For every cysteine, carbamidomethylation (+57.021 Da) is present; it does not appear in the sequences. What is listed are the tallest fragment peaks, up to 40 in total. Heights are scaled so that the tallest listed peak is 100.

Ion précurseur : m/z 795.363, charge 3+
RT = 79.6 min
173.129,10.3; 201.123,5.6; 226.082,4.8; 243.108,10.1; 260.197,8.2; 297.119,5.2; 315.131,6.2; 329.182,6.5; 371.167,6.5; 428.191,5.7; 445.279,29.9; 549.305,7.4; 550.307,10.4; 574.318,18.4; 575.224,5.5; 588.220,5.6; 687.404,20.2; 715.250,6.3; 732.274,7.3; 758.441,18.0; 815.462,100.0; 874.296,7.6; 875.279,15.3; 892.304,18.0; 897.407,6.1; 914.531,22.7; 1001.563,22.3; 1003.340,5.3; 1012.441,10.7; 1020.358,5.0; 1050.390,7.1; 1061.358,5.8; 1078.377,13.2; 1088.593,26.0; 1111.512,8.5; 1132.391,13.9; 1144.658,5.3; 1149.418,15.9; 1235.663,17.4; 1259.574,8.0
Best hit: NQGQCGSCWAFSSVGALEGQLK [near certain]
PTMs: only the fixed ones
Chemical formula: C100H154N30O34S2
Calculated monoisotopic mass: 2383.0685 Da
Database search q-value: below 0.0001
Order not shown by the fragments: N1-Q2, G3-Q4, G6-S7, G19-Q20, L21-K22
Marked peaks:
- b2-NH3, 226.082
- b2, 243.108
- y2, 260.197
- int. EGQ-H2O, 297.119
- int. EGQ, 315.131
- b4, 428.191
- y4, 445.279
- y5, 574.318
- b5, 588.220
- y6, 687.404
- b7-NH3, 715.250
- b7, 732.274
- y7, 758.441
- y8, 815.462
- b8-H2O, 874.296
- b8-NH3, 875.279
- b8, 892.304
- y9, 914.531
- y10, 1001.563
- a9, 1050.390
- b9-NH3, 1061.358
- b9, 1078.377
- y11, 1088.593
- b10-NH3, 1132.391
- b10, 1149.418
- y12, 1235.663

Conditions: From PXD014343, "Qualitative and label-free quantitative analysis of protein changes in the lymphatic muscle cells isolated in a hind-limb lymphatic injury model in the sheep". Sample from Ovis aries. Recorded for this sample: material: primary lymphatic muscle cells (cultured); medium: DMEM high glucose with 10% fetal bovine serum; pooling: cells pooled from three sheep by leg of origin. The digesting enzyme was trypsin. The mass spectrometer was Q Exactive.